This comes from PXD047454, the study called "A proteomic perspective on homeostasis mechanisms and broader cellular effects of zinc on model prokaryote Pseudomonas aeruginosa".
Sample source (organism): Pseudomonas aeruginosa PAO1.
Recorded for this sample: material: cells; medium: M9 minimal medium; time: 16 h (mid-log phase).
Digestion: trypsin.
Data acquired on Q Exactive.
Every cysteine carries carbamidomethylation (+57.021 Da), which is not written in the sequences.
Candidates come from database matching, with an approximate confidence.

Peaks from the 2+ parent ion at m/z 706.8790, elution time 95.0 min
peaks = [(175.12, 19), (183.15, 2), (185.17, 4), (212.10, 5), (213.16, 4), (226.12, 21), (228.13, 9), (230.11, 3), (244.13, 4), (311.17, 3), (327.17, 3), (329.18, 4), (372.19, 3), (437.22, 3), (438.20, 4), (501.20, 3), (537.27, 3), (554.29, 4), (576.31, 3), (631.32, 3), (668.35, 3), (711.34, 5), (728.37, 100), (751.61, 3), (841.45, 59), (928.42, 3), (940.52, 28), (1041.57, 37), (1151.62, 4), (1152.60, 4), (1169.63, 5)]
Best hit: GSVQTVLPLNNDR
How sure: near certain, 99%
Modifications: none | Chemical formula: C59H101N19O21 | Calculated mass: 1411.7419 Da | Matched intensity: 93% | Cleavages seen: 7 of 12 | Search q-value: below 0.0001 | Taxon: Pseudomonas aeruginosa
Ion assignments:
ion	m/z
y1+	175.12
int(VL-CO)	185.17
int(QT-H2O)	212.10
int(VL)	213.16
b3-H2O+	226.12
int(VQ)	228.13
int(QT)	230.11
b3+	244.13
int(VQT-H2O)	311.17
int(VQT)	329.18
b4+	372.19
y4-NH3+	501.20
b6-H2O+	554.29
y10-H2O++	576.31
y5+	631.32
y6-NH3+	711.34
y6+	728.37
y7+	841.45
y8+	940.52
y9+	1041.57
y10-H2O+	1151.62
y10-NH3+	1152.60
y10+	1169.63